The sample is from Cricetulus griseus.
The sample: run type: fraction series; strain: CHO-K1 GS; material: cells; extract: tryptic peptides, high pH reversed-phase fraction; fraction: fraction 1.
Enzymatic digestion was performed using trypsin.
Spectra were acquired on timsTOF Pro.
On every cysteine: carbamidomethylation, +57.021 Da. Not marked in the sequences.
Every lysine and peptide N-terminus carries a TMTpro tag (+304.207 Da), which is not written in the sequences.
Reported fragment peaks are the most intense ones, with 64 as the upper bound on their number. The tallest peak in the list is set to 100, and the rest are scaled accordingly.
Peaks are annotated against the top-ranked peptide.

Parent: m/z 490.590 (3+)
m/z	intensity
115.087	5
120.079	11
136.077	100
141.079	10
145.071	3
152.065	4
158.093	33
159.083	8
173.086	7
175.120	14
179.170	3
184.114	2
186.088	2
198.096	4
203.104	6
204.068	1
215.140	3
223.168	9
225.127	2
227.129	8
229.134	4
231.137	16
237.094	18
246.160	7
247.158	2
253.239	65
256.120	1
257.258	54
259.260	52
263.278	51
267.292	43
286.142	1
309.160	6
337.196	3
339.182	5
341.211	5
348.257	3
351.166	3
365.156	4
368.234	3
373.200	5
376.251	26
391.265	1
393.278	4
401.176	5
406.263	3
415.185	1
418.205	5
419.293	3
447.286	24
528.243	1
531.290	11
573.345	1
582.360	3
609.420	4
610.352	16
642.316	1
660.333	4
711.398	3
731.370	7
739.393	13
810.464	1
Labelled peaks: y1 +R (175.120); y2 +A (246.160); y4 +GD (418.205); y5 +L (531.290); y6 +E (660.333); y7 +A (731.370); b1 +A (376.251); b2 +A (447.286); b3 +Y (610.352); b4 +E (739.393); y1-17 (158.093); y2-17 (229.134); y4-17 (401.176); y6-18 (642.316); a1 (348.257); a2 (419.293); a3 (582.360); a4 (711.398); internal LGD (286.142); internal ELGD (415.185); immonium Y (136.077)
Possible peptides:
- AAYEAELGDAR, 0.99
Formula: C57[13C]7H101N15[15N]2O22
Intensity explained: 39%
Neutral mass: 1468.748 Da